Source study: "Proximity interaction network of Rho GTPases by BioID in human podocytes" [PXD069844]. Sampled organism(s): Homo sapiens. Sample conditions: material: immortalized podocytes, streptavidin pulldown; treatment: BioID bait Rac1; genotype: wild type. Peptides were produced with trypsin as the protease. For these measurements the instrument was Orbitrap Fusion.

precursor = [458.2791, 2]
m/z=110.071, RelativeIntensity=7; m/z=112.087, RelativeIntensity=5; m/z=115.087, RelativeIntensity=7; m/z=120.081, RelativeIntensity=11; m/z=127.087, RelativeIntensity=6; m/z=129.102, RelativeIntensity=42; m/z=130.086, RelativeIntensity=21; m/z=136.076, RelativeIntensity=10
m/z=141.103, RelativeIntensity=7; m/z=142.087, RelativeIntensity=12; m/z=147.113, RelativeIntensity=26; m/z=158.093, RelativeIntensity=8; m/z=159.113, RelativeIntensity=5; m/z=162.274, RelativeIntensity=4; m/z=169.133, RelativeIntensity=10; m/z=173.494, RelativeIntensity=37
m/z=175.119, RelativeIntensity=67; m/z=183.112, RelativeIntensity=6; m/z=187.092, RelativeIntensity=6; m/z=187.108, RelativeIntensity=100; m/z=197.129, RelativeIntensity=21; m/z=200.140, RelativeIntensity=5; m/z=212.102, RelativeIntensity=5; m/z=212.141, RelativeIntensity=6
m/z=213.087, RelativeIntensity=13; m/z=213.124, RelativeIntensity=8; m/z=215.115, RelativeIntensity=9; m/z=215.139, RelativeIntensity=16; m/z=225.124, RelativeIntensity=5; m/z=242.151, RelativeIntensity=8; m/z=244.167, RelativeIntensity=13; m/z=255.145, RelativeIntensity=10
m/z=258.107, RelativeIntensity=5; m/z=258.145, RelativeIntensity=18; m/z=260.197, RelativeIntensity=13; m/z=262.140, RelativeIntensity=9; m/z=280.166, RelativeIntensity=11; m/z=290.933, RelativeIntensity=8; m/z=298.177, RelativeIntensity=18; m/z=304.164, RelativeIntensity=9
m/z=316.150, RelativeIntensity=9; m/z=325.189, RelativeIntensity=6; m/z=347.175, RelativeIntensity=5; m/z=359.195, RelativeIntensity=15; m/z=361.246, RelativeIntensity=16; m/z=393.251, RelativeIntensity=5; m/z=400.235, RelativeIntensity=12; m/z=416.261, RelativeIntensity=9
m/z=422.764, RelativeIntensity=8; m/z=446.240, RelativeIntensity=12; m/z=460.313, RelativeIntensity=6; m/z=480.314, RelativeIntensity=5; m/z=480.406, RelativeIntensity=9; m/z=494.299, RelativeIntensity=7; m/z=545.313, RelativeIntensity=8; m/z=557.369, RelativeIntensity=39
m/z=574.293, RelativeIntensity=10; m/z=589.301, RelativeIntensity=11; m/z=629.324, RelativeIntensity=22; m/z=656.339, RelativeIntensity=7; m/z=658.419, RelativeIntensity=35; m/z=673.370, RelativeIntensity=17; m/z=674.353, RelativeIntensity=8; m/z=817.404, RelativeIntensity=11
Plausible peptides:
1) AK[Carboxymethyl]TPVTLK (confidence 0.75)
2) something else (confidence 0.25)
Precursor neutral mass: 914.544 Da
Explained peaks: y1-H2O at 129.10; y5 at 557.37; y6 at 658.42; y1 at 147.11; y1-NH3 at 130.09; internal-TPV at 298.18; b2 at 258.15; y3 at 361.25; b3 at 359.20; y2 at 260.20; internal-TPV-H2O at 280.17; y7^2 at 422.76; y4 at 460.31